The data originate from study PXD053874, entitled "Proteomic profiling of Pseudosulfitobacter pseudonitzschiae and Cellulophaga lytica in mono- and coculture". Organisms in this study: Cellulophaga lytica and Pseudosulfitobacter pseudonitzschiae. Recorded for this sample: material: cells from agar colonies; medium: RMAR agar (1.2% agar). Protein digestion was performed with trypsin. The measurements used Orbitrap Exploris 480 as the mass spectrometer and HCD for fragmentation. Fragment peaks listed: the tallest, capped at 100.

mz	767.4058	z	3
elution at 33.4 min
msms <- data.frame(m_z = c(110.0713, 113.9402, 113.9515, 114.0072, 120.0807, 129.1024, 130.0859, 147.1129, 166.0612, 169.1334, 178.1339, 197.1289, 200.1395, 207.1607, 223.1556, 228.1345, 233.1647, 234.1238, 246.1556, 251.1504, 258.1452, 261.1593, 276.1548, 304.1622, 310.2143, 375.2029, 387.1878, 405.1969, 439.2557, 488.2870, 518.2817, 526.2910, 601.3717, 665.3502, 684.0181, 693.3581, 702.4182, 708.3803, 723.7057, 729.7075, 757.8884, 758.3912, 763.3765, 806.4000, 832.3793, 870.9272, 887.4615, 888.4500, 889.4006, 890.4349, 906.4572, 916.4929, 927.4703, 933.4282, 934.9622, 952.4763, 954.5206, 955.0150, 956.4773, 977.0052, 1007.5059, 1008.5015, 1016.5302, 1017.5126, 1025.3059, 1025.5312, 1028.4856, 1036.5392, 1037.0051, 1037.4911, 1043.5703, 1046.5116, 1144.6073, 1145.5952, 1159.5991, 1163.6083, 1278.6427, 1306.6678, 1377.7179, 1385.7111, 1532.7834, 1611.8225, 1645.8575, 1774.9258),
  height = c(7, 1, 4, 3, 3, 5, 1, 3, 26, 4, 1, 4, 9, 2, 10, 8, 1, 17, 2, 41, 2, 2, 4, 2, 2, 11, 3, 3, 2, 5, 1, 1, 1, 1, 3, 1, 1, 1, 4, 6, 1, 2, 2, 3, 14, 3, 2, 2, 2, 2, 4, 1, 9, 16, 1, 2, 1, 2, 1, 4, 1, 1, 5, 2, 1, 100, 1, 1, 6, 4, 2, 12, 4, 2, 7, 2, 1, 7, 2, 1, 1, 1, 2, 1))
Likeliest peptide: IHPVLESFVDRTPGSFIEEK
ID confidence: high, 99%
Formula: C105H162N26O32 | Calculated monoisotopic mass: 2299.1848 Da | Mass error: +4.7 ppm | Cleavages seen: 16 of 19 | Protein match: Alpha,alpha-trehalose-phosphate synthase (Celly_2540, F0RIL3) | Location: 595-614 | Protein's organism: Cellulophaga lytica | Precursor neutral mass: 2299.196 Da
Fragment annotation: 147.1129: y1; 276.1548: y2; 405.1969: y3; 518.2817: y4; 665.3502: y5; 906.4572: y8; 1007.5059: y9; 1163.6083: y10; 1278.6427: y11; 1377.7179: y12; 1611.8225: y14; 806.4000: y14^2+; 870.9272: y15^2+; 927.4703: y16^2+; 977.0052: y17^2+; 1025.5312: y18^2+; 684.0181: y18^3+; 729.7075: y19^3+; 251.1504: b2; 129.1024: y1-H2O; 130.0859: y1-NH3; 258.1452: y2-H2O; 387.1878: y3-H2O; 888.4500: y8-H2O; 1145.5952: y10-H2O; 1016.5302: y18-H2O^2+; 223.1556: a2; 169.1334: internal PV-CO; 197.1289: internal PV; 233.1647: internal FI-CO; 261.1593: internal FI; 310.2143: internal PVL; 439.2557: internal PVLE; 526.2910: internal PVLES; 110.0713: imm H; 120.0807: imm F; 1008.5015: y9 isotope
Probably co-isolated: NIFLITPQTSDER (2+, m/z 767.40): 228.1345: b2; 304.1622: y2; 375.2029: b3; 488.2870: b4; 601.3717: b5; 702.4182: b6; 832.3793: y7; 933.4282: y8; 1046.5116: y9; 1159.5991: y10; 1306.6678: y11